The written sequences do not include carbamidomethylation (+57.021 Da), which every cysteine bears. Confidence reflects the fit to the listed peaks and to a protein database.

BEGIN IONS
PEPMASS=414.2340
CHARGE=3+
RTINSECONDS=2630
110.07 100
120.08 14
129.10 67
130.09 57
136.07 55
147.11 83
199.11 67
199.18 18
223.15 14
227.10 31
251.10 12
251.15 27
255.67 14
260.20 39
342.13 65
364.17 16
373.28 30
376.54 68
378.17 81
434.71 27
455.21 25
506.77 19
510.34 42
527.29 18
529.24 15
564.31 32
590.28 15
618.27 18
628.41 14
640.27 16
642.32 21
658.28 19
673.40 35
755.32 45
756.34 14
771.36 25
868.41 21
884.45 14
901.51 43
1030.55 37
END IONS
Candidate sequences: {"LPEDLYHLIK": "high, 99%"}
Elemental formula: C59H93N13O16; Theoretical neutral mass: 1239.6863 Da; Matched intensity: 76%; Bonds covered: 9 of 9; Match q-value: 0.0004; Organism: Homo sapiens; Peptide ends: one end was not made by the enzyme; Order not fixed by the main ion series: none
Assigned peaks:
147.11,y1
260.20,y2
373.28,y3
510.34,y4
255.67,y4^2+
673.40,y5
901.51,y7
1030.55,y8
564.31,y9^2+
376.54,y9^3+
455.21,b4
868.41,b7
434.71,b7^2+
129.10,y1-H2O
130.09,y1-NH3
506.77,y8-H2O^2+
199.11,internal-PE-CO
223.15,internal-HL-CO
227.10,internal-PE
251.15,internal-HL
342.13,internal-PED
527.29,internal-LYHL
529.24,internal-DLYH
618.27,internal-PEDLY
110.07,immonium H
136.07,immonium Y

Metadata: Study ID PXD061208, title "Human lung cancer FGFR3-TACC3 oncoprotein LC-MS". In terms of species, the sample is from Homo sapiens. Sample conditions: strain: A549; material: cell lysate immunoprecipitate; genotype: FGFR3 overexpression; extract: anti-FLAG immunoprecipitation. Peptides were generated by digestion with trypsin. Instrument used: Orbitrap Exploris 480. Fragmentation used: HCD.